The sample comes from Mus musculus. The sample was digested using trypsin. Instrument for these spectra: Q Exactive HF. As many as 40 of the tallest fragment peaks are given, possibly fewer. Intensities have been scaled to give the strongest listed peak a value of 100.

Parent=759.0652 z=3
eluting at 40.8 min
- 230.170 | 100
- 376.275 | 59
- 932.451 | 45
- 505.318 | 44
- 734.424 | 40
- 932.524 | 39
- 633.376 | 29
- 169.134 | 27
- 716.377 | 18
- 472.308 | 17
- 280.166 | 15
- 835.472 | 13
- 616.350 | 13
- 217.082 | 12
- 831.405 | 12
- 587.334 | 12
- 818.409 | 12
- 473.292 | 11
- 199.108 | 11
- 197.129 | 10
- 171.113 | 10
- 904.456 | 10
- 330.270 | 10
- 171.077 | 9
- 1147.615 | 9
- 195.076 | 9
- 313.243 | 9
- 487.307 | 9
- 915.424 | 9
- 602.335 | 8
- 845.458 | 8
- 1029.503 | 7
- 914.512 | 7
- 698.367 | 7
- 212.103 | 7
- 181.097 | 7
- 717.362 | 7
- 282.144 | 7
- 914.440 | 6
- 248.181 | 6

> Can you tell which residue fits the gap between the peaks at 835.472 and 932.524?
Measured gap 97.052 versus residue mass 97.053: a match to proline (P).

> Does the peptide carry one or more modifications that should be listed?
Yes, modified as follows: a TMT 6/10/11-plex tag on K5 and a TMT 6/10/11-plex tag on K16.

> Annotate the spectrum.
- y1 +K(+229.16), 376.275
- y2 +E, 505.318
- y3 +Q, 633.376
- y4 +T, 734.424
- y5 +T, 835.472
- y6 +P, 932.524
- y8 +TN, 1147.615
- b2 +TD, 217.082
- b5 +EDK(+229.16), 818.409
- b6 +N, 932.451
- b7 +P, 1029.503
- y2-H2O, 487.307
- y3-NH3, 616.350
- y6-H2O, 914.512
- b6-H2O, 914.440
- b6-NH3, 915.424
- a6, 904.456
- PV-CO internal, 169.134
- PT-CO internal, 171.113
- PT-H2O internal, 181.097
- PV internal, 197.129
- PT internal, 199.108
- NP internal, 212.103
- K(+229.16)N internal, 472.308
- DK(+229.16) internal, 473.292
- DK(+229.16)N internal, 587.334
- EDK(+229.16) internal, 602.335
- EDK(+229.16)N internal, 716.377
- DEDK(+229.16) internal, 717.362
- whole tag, 230.170

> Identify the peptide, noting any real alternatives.
TDEDK(+229.16)NPVTNPTTQEK(+229.16)
Estimated confidence: 0.99

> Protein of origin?
Solute carrier organic anion transporter family member 1B2 (Slco1b2, Q9JJL3), residues 296 to 311.

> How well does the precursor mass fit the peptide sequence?
Since the calculated m/z is 759.0654, the error works out to -0.3 ppm.

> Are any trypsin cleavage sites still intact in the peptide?
The count is 1, after K5.

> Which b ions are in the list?
b2, b5, b6 and b7.